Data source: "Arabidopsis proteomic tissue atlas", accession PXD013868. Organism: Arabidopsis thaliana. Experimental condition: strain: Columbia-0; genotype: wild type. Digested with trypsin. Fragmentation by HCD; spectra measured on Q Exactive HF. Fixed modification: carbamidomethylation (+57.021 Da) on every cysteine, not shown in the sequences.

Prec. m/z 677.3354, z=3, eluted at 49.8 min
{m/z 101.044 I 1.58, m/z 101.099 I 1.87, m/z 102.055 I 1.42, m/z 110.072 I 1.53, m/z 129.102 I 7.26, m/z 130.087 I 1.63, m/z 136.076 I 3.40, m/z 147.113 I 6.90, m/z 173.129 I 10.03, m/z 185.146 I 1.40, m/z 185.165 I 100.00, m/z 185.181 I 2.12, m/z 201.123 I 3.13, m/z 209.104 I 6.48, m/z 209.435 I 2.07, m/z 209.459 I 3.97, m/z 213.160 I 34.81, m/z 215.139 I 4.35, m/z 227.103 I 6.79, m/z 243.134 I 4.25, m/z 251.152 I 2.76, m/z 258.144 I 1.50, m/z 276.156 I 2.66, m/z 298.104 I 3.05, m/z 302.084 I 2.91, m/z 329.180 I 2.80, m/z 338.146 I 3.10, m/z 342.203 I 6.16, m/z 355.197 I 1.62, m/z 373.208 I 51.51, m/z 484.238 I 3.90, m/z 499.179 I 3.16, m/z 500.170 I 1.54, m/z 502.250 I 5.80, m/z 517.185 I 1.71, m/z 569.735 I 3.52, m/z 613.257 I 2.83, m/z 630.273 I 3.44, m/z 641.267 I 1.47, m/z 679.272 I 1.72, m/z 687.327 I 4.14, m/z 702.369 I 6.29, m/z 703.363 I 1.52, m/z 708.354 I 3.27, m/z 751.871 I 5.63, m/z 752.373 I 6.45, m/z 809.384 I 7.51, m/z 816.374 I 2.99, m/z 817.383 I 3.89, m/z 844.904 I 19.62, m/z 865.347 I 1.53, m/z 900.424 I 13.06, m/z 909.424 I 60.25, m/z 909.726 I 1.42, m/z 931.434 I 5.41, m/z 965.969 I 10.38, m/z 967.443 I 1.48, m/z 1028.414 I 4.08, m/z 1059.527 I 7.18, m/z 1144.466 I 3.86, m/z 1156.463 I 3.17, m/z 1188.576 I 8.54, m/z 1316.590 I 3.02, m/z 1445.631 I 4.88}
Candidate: VIEADSNIEKNDSLEPEK (almost certain, 99%)
Modified residues: none
Calculated mass: 2028.9851 Da
Mass error: -0.4 ppm
Bonds covered: 14 of 17
Neutral mass: 2028.984 Da
Order not shown by the fragments: N7-I8, N11-D12, S13-L14
Fragment matches: 102.055 [immonium E], 129.102 [y1-H2O], 130.087 [y1-NH3], 147.113 [y1], 173.129 [int. SL-CO], 185.165 [a2], 201.123 [int. SL], 213.160 [b2], 215.139 [int. IE-CO], 227.103 [int. EP], 243.134 [int. IE], 258.144 [y2-H2O], 276.156 [y2], 342.203 [b3], 355.197 [y3-H2O], 373.208 [y3], 484.238 [y4-H2O], 502.250 [y4], 702.369 [y6], 708.354 [y12^2], 751.871 [y13^2], 752.373 [y13^2 M+1], 809.384 [y14^2], 844.904 [y15^2], 900.424 [y16-H2O^2], 909.424 [y16^2], 931.434 [y8], 965.969 [y17^2], 1059.527 [y9], 1188.576 [y10]